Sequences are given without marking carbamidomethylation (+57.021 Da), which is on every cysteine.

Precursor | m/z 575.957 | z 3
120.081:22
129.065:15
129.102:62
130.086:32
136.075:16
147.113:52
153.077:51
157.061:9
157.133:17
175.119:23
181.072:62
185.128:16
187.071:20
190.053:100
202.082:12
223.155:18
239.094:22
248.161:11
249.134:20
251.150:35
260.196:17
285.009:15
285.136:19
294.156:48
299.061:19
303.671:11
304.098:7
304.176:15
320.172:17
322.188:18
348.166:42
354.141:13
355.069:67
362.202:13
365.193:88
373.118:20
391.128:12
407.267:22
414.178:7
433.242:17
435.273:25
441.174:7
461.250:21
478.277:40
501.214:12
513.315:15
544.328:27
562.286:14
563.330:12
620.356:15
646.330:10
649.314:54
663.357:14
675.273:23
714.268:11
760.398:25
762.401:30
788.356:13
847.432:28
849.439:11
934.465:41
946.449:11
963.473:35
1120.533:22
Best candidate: [+43.0058]-HLALQGESSSEHFLK
Chance of being right: 99%
Explained intensity: 43%
Cleavages seen: 13 of 14
Protein: ADP-ribosylhydrolase ARH3 (ADPRS, Q9NX46)
Position in protein: 199-213
What each peak is:
120.081:22 = immonium F
129.065:15 = none
129.102:62 = y1-18
130.086:32 = y1-17
136.075:16 = none
147.113:52 = y1
153.077:51 = a1
157.061:9 = none
157.133:17 = none
175.119:23 = none
181.072:62 = b1
185.128:16 = none
187.071:20 = none
190.053:100 = none
202.082:12 = none
223.155:18 = none
239.094:22 = none
248.161:11 = none
249.134:20 = none
251.150:35 = none
260.196:17 = y2
285.009:15 = none
285.136:19 = none
294.156:48 = b2
299.061:19 = none
303.671:11 = b5^2+
304.098:7 = none
304.176:15 = none
320.172:17 = none
322.188:18 = none
348.166:42 = none
354.141:13 = int(SEH)
355.069:67 = none
362.202:13 = none
365.193:88 = b3
373.118:20 = none
391.128:12 = none
407.267:22 = y3
414.178:7 = int(EHF)
433.242:17 = none
435.273:25 = none
441.174:7 = int(SSEH)
461.250:21 = none
478.277:40 = b4
501.214:12 = none
513.315:15 = none
544.328:27 = y4
562.286:14 = none
563.330:12 = none
620.356:15 = none
646.330:10 = b6-17
649.314:54 = none
663.357:14 = b6
675.273:23 = none
714.268:11 = none
760.398:25 = y6
762.401:30 = none
788.356:13 = none
847.432:28 = y7
849.439:11 = none
934.465:41 = y8
946.449:11 = none
963.473:35 = none
1120.533:22 = y10

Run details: Sample: Homo sapiens. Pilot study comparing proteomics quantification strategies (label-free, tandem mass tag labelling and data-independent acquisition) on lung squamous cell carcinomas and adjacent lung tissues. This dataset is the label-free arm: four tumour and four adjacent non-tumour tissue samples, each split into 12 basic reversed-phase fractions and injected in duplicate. The sample: material: lung tissue; clinical group: lung squamous cell carcinoma tumor; method: label-free LC-MS/MS, Q Exactive, basic reversed-phase fractionation; fraction: bRPLC fraction 02. These are HCD spectra.